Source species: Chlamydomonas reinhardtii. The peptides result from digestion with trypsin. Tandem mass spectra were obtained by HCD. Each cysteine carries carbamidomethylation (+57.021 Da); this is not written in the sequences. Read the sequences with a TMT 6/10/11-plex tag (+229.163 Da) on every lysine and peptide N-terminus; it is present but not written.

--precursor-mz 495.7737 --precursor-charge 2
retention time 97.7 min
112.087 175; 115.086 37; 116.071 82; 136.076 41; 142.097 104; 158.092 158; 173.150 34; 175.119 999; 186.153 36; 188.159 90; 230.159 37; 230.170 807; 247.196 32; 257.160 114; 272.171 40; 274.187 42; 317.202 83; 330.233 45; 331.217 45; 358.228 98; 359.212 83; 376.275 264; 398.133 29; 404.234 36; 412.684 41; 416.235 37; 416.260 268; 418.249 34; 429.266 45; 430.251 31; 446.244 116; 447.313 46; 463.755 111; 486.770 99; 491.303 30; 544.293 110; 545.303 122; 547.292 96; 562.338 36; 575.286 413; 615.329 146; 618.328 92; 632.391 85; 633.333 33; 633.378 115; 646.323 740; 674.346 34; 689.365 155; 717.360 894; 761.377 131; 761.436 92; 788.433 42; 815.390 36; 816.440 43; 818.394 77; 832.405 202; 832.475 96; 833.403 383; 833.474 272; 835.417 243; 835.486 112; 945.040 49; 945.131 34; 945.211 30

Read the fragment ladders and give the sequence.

The neutral mass calculated from the precursor m/z 495.7737 and charge 2+ is 989.533 Da.

We read the y series from the C-terminus, starting from water plus a proton (19.018):
y1 175.119: +156.101 = R
y2 274.187: +99.068 = V
y4 416.260: +142.073 = a gap consistent with A + A
y5 545.303: +129.043 = E
y6 674.346: +129.043 = E
The whole peptide (MH+) lies 316.19 above the last y ion, matching S with the terminal +229.16

For the b series, read from the N-terminus and start from a proton (1.007):
b1 317.202: +316.195 = S with the terminal +229.16
b2 446.244: +129.042 = E
b3 575.286: +129.042 = E
b4 646.323: +71.037 = A
b5 717.360: +71.037 = A
Between the last b ion and the whole peptide (MH+ - H2O): 255.17 = a mass that would fit R + V

The matching peptide is SEEAAVR; 989.534 Da is its calculated mass.

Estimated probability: 99%
Assigned peaks:
112.087,imm R-NH3
158.092,y1-NH3
175.119,y1
230.170,intact tag
257.160,y2-NH3
274.187,y2
317.202,b1
416.260,y4
418.249,a2
446.244,b2
486.770,precursor-H2O²⁺
545.303,y5
547.292,a3
575.286,b3
618.328,a4
646.323,b4
674.346,y6
689.365,a5
717.360,b5